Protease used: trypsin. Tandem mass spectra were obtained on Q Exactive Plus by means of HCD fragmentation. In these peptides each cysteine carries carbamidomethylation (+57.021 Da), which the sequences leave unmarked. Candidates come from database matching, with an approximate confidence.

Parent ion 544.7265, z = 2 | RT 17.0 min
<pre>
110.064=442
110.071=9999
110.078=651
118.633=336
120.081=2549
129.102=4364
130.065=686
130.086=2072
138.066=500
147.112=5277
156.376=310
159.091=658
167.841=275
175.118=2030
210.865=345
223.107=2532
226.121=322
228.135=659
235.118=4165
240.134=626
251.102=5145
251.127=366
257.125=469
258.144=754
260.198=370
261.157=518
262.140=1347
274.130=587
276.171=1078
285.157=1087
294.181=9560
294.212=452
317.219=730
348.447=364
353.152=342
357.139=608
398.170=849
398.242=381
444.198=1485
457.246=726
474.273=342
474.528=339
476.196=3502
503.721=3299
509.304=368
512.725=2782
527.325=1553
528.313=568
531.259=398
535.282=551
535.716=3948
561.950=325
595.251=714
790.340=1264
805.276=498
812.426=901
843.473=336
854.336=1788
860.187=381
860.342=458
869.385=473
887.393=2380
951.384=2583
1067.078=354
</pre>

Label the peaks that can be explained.
110.071 imm. H, 129.102 y1-H2O, 130.086 y1-NH3, 147.112 y1, 159.091 imm. W, 235.118 b2, 262.140 y2, 274.130 b3-H2O, 357.139 internal PGSD, 444.198 y8-CH4SO(2+), 476.196 y8(2+), 512.725 parent-CH4SO(2+), 531.259 y4-CH4SO, 535.716 parent-H2O(2+), 595.251 y4, 790.340 y7-CH4SO, 854.336 y7, 887.393 y8-CH4SO, 951.384 y8

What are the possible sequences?
HPGSDM(ox)WDK (prob. 0.99)

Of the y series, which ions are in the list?
y1, y2, y4, y7 and y8.

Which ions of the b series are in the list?
b2.

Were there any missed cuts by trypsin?
None present.

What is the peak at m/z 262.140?
The annotation at m/z 262.140 is y2, which stands for the last 2 residues (DK), charge 1+.